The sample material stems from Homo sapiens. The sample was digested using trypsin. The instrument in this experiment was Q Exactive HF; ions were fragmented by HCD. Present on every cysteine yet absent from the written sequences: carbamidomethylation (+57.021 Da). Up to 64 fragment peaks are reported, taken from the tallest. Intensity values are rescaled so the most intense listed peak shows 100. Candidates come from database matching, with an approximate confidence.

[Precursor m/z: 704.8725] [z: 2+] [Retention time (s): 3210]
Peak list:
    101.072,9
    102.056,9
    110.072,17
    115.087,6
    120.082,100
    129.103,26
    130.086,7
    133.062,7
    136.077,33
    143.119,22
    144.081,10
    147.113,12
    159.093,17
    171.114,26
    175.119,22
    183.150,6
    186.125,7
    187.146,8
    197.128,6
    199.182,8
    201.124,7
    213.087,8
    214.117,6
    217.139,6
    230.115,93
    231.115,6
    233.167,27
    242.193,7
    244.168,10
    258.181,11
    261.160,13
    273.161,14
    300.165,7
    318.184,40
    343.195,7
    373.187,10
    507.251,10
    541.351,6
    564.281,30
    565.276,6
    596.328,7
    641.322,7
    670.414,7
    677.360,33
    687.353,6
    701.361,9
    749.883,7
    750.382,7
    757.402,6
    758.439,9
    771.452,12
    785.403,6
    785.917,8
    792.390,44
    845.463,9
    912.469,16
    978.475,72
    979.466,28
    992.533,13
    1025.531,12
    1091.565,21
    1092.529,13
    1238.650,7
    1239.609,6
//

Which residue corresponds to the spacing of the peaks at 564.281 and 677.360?
A difference of 113.079 is observed; it matches leucine or isoleucine (L/I), residue mass 113.084.

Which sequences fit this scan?
VAFLWDLGSGSTR
ID confidence: high, 99%

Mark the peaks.
120.082 immonium F | 143.119 a2 | 159.093 immonium W | 171.114 b2 | 175.119 y1 | 233.167 FL-CO internal | 261.160 FL internal | 318.184 b3 | 507.251 y5 | 564.281 y6 | 677.360 y7 | 792.390 y8 | 845.463 b7 | 978.475 y9 | 1091.565 y10 | 1238.650 y11

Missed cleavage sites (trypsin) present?
Count: 0.